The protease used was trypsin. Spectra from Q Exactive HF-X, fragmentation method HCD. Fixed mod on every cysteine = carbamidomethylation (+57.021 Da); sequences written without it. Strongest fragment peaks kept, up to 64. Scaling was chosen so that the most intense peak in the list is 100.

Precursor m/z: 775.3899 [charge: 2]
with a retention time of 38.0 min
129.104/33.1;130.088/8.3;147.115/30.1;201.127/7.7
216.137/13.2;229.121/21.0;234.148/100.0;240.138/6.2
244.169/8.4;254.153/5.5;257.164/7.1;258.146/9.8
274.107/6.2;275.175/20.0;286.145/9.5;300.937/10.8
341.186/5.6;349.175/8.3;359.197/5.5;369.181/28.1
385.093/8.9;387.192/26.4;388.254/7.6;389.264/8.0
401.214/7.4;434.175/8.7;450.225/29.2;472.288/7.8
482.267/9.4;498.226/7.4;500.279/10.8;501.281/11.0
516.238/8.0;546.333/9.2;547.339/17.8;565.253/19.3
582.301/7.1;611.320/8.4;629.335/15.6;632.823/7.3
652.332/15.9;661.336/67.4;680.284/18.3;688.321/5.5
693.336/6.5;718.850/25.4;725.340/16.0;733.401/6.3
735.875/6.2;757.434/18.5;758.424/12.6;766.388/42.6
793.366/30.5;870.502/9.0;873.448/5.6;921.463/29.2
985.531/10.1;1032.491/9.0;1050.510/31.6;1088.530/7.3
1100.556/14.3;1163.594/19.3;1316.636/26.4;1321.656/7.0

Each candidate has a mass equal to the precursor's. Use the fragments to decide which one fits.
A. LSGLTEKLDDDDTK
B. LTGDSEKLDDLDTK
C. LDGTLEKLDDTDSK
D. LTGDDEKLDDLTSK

C = LDGTLEKLDDTDSK. The number of matched b and y ions is 4 for A, 5 for B, 23 for C and 7 for D.

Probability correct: 90%
Explained peaks:
129.104  y1-H2O+
130.088  y1-NH3+
147.115  y1+
201.127  a2+
216.137  y2-H2O+
229.121  b2+
234.148  y2+
258.146  a3+
274.107  internal DGT
286.145  b3+
349.175  y3+
359.197  a4+
369.181  b4-H2O+
387.192  b4+
450.225  y4+
482.267  b5-H2O+
500.279  b5+
565.253  y5+
582.301  y10++
632.823  y11++
652.332  y12-H2O++
661.336  y12++
680.284  y6+
693.336  b13-H2O++
718.850  y13++
766.388  precursor-H2O++
793.366  y7+
870.502  b8+
921.463  y8+
985.531  b9+
1032.491  y9-H2O+
1050.510  y9+
1100.556  b10+
1163.594  y10+
1316.636  b12+
1321.656  y12+